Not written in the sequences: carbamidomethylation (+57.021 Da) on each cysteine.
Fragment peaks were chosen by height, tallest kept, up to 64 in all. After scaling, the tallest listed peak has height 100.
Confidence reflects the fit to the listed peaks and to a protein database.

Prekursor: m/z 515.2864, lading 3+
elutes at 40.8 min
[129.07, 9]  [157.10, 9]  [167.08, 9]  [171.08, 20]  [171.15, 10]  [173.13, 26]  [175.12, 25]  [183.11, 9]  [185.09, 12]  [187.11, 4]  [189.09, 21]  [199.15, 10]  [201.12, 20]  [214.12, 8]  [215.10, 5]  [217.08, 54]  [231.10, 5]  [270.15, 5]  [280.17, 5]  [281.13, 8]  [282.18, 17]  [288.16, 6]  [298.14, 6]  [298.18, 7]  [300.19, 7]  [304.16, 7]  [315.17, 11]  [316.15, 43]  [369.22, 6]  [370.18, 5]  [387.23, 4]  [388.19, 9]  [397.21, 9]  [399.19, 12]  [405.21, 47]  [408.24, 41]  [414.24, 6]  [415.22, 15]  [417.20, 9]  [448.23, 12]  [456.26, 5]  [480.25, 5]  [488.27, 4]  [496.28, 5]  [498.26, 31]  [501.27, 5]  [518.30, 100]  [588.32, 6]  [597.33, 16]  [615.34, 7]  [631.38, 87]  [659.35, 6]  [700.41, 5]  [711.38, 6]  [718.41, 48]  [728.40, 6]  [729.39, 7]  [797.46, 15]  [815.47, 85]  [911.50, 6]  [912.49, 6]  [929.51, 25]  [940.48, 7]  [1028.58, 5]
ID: TDVVTVNPSIITER
Est. probability: 0.99
Other contenders: none
Mods: none | Molecular formula: C66H114N18O24 | Theoretical neutral mass: 1542.8253 Da | Mass error: +7.8 ppm | Bonds covered: 12 of 13 | Protein: Alpha-2,8-sialyltransferase 8E (ST8SIA5, O15466) | Residues: 208-221 | Taxon: Homo sapiens
Identified fragments:
mz,ion
157.10,internal PS-CO
167.08,internal PS-H2O
171.15,internal VV-CO
173.13,internal VT-CO
175.12,y1
183.11,internal VT-H2O
185.09,internal PS
187.11,internal DV-CO
189.09,a2
199.15,internal VV
201.12,internal VT
214.12,internal VN
215.10,internal DV
217.08,b2
231.10,internal TE
280.17,internal PSI-H2O
282.18,internal VVT-H2O
288.16,a3
298.14,b3-H2O
298.18,internal PSI
300.19,internal VVT
304.16,y2
315.17,internal TVN
316.15,b3
387.23,a4
388.19,y3-NH3
397.21,b4-H2O
405.21,y3
408.24,y7++
414.24,internal VTVN
415.22,b4
456.26,y8-H2O++
498.26,b5-H2O
501.27,y4-NH3
518.30,y4
597.33,b6-H2O
615.34,b6
631.38,y5
700.41,y6-H2O
711.38,b7-H2O
718.41,y6
729.39,b7
797.46,y7-H2O
815.47,y7
911.50,y8-H2O
912.49,y8-NH3
929.51,y8
1028.58,y9

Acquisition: Species sampled: Homo sapiens. The protease used was trypsin. Ions fragmented via HCD.